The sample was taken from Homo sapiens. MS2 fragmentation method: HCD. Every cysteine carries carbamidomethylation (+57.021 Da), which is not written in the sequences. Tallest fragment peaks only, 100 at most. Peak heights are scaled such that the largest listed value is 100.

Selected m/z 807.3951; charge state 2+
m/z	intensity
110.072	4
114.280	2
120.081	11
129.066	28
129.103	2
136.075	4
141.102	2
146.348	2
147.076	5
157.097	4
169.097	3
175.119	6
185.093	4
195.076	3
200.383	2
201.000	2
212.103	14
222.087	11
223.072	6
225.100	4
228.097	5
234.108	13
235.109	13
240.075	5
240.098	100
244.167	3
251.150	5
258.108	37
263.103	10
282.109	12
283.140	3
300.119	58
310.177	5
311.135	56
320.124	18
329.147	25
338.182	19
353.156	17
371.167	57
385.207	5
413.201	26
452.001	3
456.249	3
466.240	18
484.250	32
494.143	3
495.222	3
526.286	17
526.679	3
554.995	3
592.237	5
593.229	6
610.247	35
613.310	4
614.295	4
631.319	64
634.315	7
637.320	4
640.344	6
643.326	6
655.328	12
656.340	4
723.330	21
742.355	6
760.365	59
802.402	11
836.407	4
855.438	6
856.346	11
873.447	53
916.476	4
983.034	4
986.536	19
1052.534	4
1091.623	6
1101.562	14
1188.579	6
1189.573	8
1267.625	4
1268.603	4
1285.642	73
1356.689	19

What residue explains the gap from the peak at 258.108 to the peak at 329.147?
The gap amounts to 71.039; the matching residue is alanine (A) at residue mass 71.037.

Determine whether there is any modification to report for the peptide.
No, nothing to report.

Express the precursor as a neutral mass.
Multiplying (m/z − 1.00728) by 2 gives a neutral mass of 1612.776 Da.

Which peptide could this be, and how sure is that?
EQAPSDLLEFLHSQ (firm)

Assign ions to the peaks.
147.076	y1+
234.108	y2+
371.167	y3+
484.250	y4+
631.319	y5+
760.365	y6+
873.447	y7+
986.536	y8+
1101.562	y9+
1188.579	y10+
1285.642	y11+
643.326	y11++
1356.689	y12+
258.108	b2+
329.147	b3+
129.066	y1-H2O+
353.156	y3-H2O+
466.240	y4-H2O+
613.310	y5-H2O+
614.295	y5-NH3+
742.355	y6-H2O+
855.438	y7-H2O+
1267.625	y11-H2O+
1268.603	y11-NH3+
634.315	y11-H2O++
240.098	b2-H2O+
311.135	b3-H2O+
495.222	b5-H2O+
610.247	b6-H2O+
723.330	b7-H2O+
836.407	b8-H2O+
141.102	internal-AP-CO
157.097	internal-PS-CO
169.097	internal-AP
185.093	internal-PS
225.100	internal-HS
251.150	internal-LH
282.109	internal-PSD-H2O
300.119	internal-PSD
338.182	internal-LHS
413.201	internal-PSDL
526.286	internal-PSDLL
655.328	internal-PSDLLE
110.072	Imm-H
120.081	Imm-F
1189.573	y10+ isotope

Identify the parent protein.
Chondroitin sulfate N-acetylgalactosaminyltransferase 2 (CSGALNACT2, Q8N6G5), residues 114 to 127.

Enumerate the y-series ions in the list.
y1, y2, y3, y4, y5, y6, y7, y8, y9, y10, y11 and y12.

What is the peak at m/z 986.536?
The signal at m/z 986.536 corresponds to y8+, namely the last 8 residues (LLEFLHSQ), charge 1+.

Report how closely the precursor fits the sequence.
Taking 807.3939 as the calculated m/z, the error equals +1.5 ppm.